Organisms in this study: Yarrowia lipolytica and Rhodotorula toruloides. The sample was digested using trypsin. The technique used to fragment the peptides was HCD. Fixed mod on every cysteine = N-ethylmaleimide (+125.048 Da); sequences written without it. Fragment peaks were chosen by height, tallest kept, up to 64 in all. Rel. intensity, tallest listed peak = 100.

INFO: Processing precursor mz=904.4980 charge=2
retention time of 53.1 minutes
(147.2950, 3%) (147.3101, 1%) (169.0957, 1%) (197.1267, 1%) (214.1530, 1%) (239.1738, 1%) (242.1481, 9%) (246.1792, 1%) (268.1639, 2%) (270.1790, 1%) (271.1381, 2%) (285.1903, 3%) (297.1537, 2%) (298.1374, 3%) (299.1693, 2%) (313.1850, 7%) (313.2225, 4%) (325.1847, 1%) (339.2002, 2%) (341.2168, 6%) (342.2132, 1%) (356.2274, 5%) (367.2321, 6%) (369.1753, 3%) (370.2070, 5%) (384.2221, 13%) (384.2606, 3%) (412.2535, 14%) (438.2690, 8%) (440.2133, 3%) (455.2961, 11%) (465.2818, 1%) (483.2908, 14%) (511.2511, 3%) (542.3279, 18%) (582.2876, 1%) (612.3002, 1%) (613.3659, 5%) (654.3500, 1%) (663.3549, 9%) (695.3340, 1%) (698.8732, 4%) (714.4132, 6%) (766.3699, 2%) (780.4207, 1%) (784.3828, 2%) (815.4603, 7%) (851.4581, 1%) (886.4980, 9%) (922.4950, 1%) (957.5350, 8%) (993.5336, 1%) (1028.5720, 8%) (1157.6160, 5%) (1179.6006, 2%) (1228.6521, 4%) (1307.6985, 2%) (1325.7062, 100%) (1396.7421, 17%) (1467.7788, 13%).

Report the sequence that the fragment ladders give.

The precursor ion (m/z 904.4980, charge 2+) has a neutral mass of 1806.981 Da.

For the y series, read from the C-terminus and start from water plus a proton (19.018):
y2 246.1792: +227.1614 = a gap consistent with K + V
y? 542.3279: +296.1487 = a gap that this step does not resolve
y? 613.3659: +71.0380 = A
y? 714.4132: +101.0473 = T
y? 815.4603: +101.0471 = T
y? 886.4980: +71.0377 = A
y? 957.5350: +71.0370 = A
y? 1028.5720: +71.0370 = A
y? 1157.6160: +129.0440 = E
y? 1228.6521: +71.0361 = A
y? 1325.7062: +97.0541 = P
y? 1396.7421: +71.0359 = A
y? 1467.7788: +71.0367 = A
Last y ion to MH+: 340.21 = a gap that this step does not resolve

Take a proton (1.007) as the start and read the b series from the N-terminus:
b? 242.1481: +241.1408 = a gap consistent with L/I + Q
b? 341.2168: +99.0687 = V
b? 412.2535: +71.0367 = A
b? 483.2908: +71.0373 = A
b? 780.4207: +297.1299 = a gap that this step does not resolve
b? 851.4581: +71.0374 = A
b? 922.4950: +71.0369 = A
b? 993.5336: +71.0386 = A

These singly charged ions give only part of the sequence: <241.1408>VAAPAEAAATTA<296.1487><227.1614>.

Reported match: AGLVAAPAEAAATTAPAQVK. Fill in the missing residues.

AGL weighs 241.143, for the gap of 241.1408.
PAQ weighs 296.148, for the gap of 296.1487.
VK weighs 227.163, for the gap of 227.1614.
Peptide mass: 1806.984 Da (calculated).

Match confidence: 0.99
Labelled peaks:
  246.1792 y2
  542.3279 y5
  613.3659 y6
  714.4132 y7
  815.4603 y8
  886.4980 y9
  957.5350 y10
  1028.5720 y11
  1157.6160 y12
  1228.6521 y13
  1325.7062 y14
  663.3549 y14++
  1396.7421 y15
  698.8732 y15++
  1467.7788 y16
  242.1481 b3
  341.2168 b4
  412.2535 b5
  483.2908 b6
  780.4207 b9
  851.4581 b10
  922.4950 b11
  993.5336 b12
  356.2274 y3-H2O
  1307.6985 y14-H2O
  654.3500 y14-H2O++
  465.2818 b6-H2O
  214.1530 a3
  313.2225 a4
  384.2606 a5
  455.2961 a6
  169.0957 int(AP)
  270.1790 int(GLV)
  297.1537 int(PAQ)
  298.1374 int(PAE)
  299.1693 int(AQV)
  339.2002 int(VAAP)
  369.1753 int(APAE)
  440.2133 int(PAEAA)
  511.2511 int(PAEAAA)